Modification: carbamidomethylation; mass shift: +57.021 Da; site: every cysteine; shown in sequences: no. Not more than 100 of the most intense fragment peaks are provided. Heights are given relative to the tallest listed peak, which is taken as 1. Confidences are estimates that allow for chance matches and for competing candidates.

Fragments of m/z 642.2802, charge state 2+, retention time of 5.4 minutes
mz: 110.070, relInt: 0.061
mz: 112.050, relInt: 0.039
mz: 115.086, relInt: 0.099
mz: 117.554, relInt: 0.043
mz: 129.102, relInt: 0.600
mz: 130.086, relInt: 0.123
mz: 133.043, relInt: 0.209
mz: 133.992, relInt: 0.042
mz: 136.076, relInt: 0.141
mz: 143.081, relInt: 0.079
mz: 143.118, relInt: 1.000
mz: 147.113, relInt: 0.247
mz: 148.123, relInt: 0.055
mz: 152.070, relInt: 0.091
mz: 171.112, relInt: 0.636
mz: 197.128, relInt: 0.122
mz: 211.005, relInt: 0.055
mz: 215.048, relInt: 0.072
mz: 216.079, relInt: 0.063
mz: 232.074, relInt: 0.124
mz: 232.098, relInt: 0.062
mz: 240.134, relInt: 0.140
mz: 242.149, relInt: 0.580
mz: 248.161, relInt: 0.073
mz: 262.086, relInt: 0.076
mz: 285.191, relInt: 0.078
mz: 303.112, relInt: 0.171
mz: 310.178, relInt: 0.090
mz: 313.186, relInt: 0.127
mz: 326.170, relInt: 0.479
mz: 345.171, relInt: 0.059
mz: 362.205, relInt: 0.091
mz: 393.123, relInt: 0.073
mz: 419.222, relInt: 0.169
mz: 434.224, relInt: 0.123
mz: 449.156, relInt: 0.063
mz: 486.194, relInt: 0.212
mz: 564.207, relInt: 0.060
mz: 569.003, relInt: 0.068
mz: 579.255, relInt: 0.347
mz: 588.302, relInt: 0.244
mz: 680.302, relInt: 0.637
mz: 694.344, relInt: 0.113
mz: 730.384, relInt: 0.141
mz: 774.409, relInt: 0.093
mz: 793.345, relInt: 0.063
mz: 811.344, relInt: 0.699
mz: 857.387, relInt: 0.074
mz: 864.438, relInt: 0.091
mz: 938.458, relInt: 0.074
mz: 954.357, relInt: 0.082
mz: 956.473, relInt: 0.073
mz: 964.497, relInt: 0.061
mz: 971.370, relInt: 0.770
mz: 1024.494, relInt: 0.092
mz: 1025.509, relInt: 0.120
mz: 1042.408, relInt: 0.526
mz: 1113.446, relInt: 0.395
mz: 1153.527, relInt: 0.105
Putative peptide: GIAACMTCGNTK (99%)
Modifications: only the fixed ones | Calculated mass: 1282.5468 Da | Explained intensity: 72% | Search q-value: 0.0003
Peak identities:
143.118: a_2
971.370: y_8
811.344: y_7
680.302: y_6
171.112: b_2
129.102: y_1-H2O
242.149: b_3
1042.408: y_9
1113.446: y_10
579.255: y_5
147.113: y_1
486.194: y_8(2+)
133.043: imm(C(cam))
303.112: internal AAC
419.222: y_4
313.186: b_4
232.074: internal AC
130.086: y_1-NH3
115.086: internal AA-CO
362.205: y_3
954.357: y_8-NH3
143.081: internal AA
285.191: a_4
262.086: internal TC
248.161: y_2
393.123: internal CMT

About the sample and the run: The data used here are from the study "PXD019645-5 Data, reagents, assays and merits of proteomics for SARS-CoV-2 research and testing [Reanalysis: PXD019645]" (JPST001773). Proteolytic enzyme: trypsin. Note that the instrument was Orbitrap Fusion Lumos.